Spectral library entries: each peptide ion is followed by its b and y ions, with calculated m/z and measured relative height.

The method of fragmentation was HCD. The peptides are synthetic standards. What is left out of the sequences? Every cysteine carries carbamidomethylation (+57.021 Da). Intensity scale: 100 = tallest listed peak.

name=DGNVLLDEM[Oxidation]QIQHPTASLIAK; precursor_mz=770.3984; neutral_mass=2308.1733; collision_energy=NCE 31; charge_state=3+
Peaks
1453.783(1) y13
1306.748(5) y12
1178.689(10) y11
1065.605(24) y10
1012.048(4) y18^2+
962.514(36) y17^2+
937.547(25) y9
905.972(49) y16^2+
856.405(25) b8
849.430(37) y15^2+
800.488(51) y8
791.917(14) y14^2+
727.395(13) y13^2+
703.435(5) y7
653.878(4) y12^2+
612.335(2) b6
602.387(5) y6
533.306(4) y10^2+
531.350(5) y5
499.251(13) b5
469.277(4) y9^2+
444.318(4) y4
386.167(38) b4
331.234(13) y3
287.099(100) b3
218.150(26) y2
173.056(14) b2
147.113(16) y1
//

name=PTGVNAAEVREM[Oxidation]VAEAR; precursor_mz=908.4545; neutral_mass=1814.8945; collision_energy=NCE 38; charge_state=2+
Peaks
1124.569(13) b11
995.527(21) b10
740.357(6) b8
611.315(8) b7
545.304(10) y5
446.236(7) y4
355.198(13) b4
256.129(22) b3
246.156(100) y2
199.108(14) b2
175.119(48) y1
//

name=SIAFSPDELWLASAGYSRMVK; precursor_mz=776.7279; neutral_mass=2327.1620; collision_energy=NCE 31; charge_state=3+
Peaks
1368.709(23) y12
1182.630(25) y11
1069.546(39) y10
1064.530(72) y19^2+
1029.012(31) y18^2+
998.509(31) y9
955.477(56) y17^2+
911.961(67) y16^2+
911.477(22) y8
840.440(18) y7
805.922(13) y14^2+
741.400(10) y13^2+
684.858(10) y12^2+
620.355(5) y5
419.229(4) b4
272.160(45) b3
201.123(100) b2
147.113(17) y1
//

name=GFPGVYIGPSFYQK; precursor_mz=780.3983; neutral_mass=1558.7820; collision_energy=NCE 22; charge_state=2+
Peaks
1413.684(1) b13
1355.699(3) y12
1285.625(1) b12
1258.647(3) y11
1201.625(1) y10
1122.562(1) b11
1102.557(15) y9
975.493(1) b10
939.493(8) y8
826.409(17) y7
791.409(3) b8
769.388(6) y6
751.888(1) y13^2+
734.387(7) b7
678.353(100) y12^2+
672.335(1) y5
621.303(4) b6
601.316(1) y10^2+
585.303(1) y4
551.782(1) y9^2+
458.240(8) b5
438.235(1) y3
359.171(1) b4
302.150(1) b3
275.171(1) y2
205.097(1) b2
147.113(1) y1
//

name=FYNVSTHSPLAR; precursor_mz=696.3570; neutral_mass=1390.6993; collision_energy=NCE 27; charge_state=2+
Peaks
1244.638(1) y11
1217.595(4) b11
1146.558(2) b10
1081.575(28) y10
967.532(20) y9
936.421(10) b8
868.464(100) y8
849.389(8) b7
781.432(35) y7
712.330(3) b6
680.384(44) y6
622.823(30) y11^2+
611.282(5) b5
543.325(39) y5
541.291(71) y10^2+
524.250(18) b4
484.270(13) y9^2+
456.293(30) y4
434.735(11) y8^2+
425.182(71) b3
391.219(2) y7^2+
359.240(1) y3
340.696(1) y6^2+
311.139(28) b2
246.156(4) y2
175.119(13) y1
//

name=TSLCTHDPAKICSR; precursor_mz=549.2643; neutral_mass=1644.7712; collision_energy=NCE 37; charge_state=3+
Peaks
1184.584(2) y10
1083.536(6) y9
983.425(2) b9
946.477(18) y8
831.451(100) y7
772.869(7) y13^2+
734.398(16) y6
729.353(12) y12^2+
672.811(27) y11^2+
663.361(21) y5
592.796(16) y10^2+
542.272(15) y9^2+
535.266(36) y4
473.742(5) y8^2+
462.202(1) b4
422.182(22) y3
416.229(27) y7^2+
367.703(4) y6^2+
332.184(7) y5^2+
302.171(1) b3
268.136(2) y4^2+
262.151(6) y2
189.087(20) b2
175.119(9) y1
//

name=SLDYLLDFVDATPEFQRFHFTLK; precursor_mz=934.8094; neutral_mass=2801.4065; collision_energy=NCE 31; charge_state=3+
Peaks
1449.764(30) y11
1162.607(15) y19^2+
1106.065(42) y18^2+
1049.523(41) y17^2+
992.010(19) y16^2+
918.476(29) y15^2+
868.941(31) y14^2+
820.409(7) b7
811.428(19) y13^2+
792.440(7) y6
725.385(27) y11^2+
592.298(19) b5
508.313(19) y4
479.214(37) b4
361.245(10) y3
316.150(100) b3
260.197(6) y2
201.123(38) b2
147.113(13) y1
//